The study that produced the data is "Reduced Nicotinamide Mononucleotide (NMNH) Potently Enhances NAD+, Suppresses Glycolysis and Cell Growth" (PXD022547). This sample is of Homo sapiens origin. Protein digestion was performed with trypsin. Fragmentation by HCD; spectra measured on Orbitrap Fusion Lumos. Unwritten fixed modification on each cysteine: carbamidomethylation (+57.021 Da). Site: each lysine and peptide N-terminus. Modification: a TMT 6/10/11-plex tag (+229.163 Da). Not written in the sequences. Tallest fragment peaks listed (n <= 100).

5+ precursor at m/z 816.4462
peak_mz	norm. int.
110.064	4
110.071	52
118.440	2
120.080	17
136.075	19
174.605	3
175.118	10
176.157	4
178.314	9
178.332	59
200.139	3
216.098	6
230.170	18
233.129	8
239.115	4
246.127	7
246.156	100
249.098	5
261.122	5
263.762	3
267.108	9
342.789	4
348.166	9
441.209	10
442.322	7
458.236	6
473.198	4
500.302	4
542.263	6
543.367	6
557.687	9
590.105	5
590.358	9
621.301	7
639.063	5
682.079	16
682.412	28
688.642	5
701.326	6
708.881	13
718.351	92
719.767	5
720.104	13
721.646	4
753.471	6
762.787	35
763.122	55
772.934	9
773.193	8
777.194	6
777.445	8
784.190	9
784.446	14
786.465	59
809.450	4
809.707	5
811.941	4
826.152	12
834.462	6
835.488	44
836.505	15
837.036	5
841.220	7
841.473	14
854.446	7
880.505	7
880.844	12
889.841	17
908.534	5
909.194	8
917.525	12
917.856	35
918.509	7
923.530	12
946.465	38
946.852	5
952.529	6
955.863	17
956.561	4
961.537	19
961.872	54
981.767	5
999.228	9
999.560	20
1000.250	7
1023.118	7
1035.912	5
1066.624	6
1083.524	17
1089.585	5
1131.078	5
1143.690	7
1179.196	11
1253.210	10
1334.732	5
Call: VITFHKKEPFELEAFYTNLHEVPYPDAR
Confidence in the match: 99%
Modified residues: only the fixed ones
Molecular formula: C184[13C]12H292N41[15N]3O50
Theoretical neutral mass: 4077.1973 Da
Protein: Heat shock 70 kDa protein 4L (HSPA4L, O95757)
Protein positions: 431-458
Protein's organism: Homo sapiens
Measured neutral mass: 4077.195 Da
Order not fixed by the main ion series: V1-I2, F4-E8, P9-F10, E21-V22, P25-D26
Fragment ions:
m/z 110.07: imm H
m/z 120.08: imm F
m/z 136.08: imm Y
m/z 175.12: y1
m/z 216.10: int(TN)
m/z 230.17: tag ion
m/z 233.13: int(PY-CO)
m/z 239.12: int(HE-CO)
m/z 246.16: y2
m/z 249.10: int(HE-H2O)
m/z 261.12: int(PY)
m/z 267.11: int(HE)
m/z 441.21: y4-NH3
m/z 442.32: b2
m/z 458.24: y4
m/z 542.26: y9²⁺
m/z 543.37: b3
m/z 557.69: b8³⁺
m/z 621.30: y5
m/z 639.06: b10³⁺
m/z 682.08: b11³⁺
m/z 682.41: b11³⁺ 13C
m/z 701.33: y6-NH3
m/z 718.35: y6
m/z 719.77: b12³⁺
m/z 762.79: b13³⁺
m/z 763.12: b13³⁺ 13C
m/z 786.47: b14³⁺
m/z 835.49: b15³⁺
m/z 889.84: b16³⁺
m/z 923.53: b17³⁺
m/z 946.47: y8
m/z 961.54: b18³⁺
m/z 961.87: b18³⁺ 13C
m/z 999.23: b19³⁺
m/z 999.56: b19³⁺ 13C
m/z 1083.52: y9
m/z 1143.69: b13²⁺
m/z 1179.20: b14²⁺